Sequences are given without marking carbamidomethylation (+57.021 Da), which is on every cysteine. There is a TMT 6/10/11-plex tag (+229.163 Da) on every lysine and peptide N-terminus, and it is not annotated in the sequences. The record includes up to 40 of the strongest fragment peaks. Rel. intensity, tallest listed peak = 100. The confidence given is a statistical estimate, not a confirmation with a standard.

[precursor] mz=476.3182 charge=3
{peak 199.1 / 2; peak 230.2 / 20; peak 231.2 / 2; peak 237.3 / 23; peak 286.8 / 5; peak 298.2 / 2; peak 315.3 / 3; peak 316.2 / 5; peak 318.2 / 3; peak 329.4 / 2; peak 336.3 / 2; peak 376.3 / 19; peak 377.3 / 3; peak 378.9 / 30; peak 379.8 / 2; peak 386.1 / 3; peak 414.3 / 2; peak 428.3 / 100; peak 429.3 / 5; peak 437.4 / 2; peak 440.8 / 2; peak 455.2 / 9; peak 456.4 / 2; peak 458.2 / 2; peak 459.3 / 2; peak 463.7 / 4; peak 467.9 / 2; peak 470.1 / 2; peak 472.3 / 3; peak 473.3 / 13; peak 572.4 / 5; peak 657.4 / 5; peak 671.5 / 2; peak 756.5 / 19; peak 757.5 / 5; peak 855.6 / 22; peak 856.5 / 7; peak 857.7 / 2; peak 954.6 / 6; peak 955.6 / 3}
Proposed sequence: LQSVVVVPK
Confidence in the match: 99%
PTMs: only the fixed ones | Formula: C61[13C]8H121N13[15N]2O16 | Matched intensity: 80% | Protein's organism: Homo sapiens | Residues the ladder does not order: L1-V4
Peak labels:
{peak 199.1 / 2 (n/a); peak 230.2 / 20 (n/a); peak 231.2 / 2 (n/a); peak 237.3 / 23 (y2++); peak 286.8 / 5 (y3++); peak 298.2 / 2 (n/a); peak 315.3 / 3 (a1); peak 316.2 / 5 (n/a); peak 318.2 / 3 (n/a); peak 329.4 / 2 (n/a); peak 336.3 / 2 (n/a); peak 376.3 / 19 (y1); peak 377.3 / 3 (y1 M+1); peak 378.9 / 30 (b5++); peak 379.8 / 2 (n/a); peak 386.1 / 3 (n/a); peak 414.3 / 2 (n/a); peak 428.3 / 100 (b6++); peak 429.3 / 5 (n/a); peak 437.4 / 2 (n/a); peak 440.8 / 2 (n/a); peak 455.2 / 9 (y2-H2O); peak 456.4 / 2 (n/a); peak 458.2 / 2 (n/a); peak 459.3 / 2 (n/a); peak 463.7 / 4 (n/a); peak 467.9 / 2 (n/a); peak 470.1 / 2 (n/a); peak 472.3 / 3 (n/a); peak 473.3 / 13 (y2); peak 572.4 / 5 (y3); peak 657.4 / 5 (b4); peak 671.5 / 2 (y4); peak 756.5 / 19 (b5); peak 757.5 / 5 (b5 M+1); peak 855.6 / 22 (b6); peak 856.5 / 7 (b6 M+1); peak 857.7 / 2 (n/a); peak 954.6 / 6 (b7); peak 955.6 / 3 (b7 M+1)}

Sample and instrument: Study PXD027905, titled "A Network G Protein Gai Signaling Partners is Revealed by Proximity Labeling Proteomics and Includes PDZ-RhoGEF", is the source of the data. Sample species: Homo sapiens. Protease for the digest: trypsin. Spectra were acquired by CID fragmentation; the instrument was Orbitrap Fusion. Fragment m/z values are accurate only to about 0.5.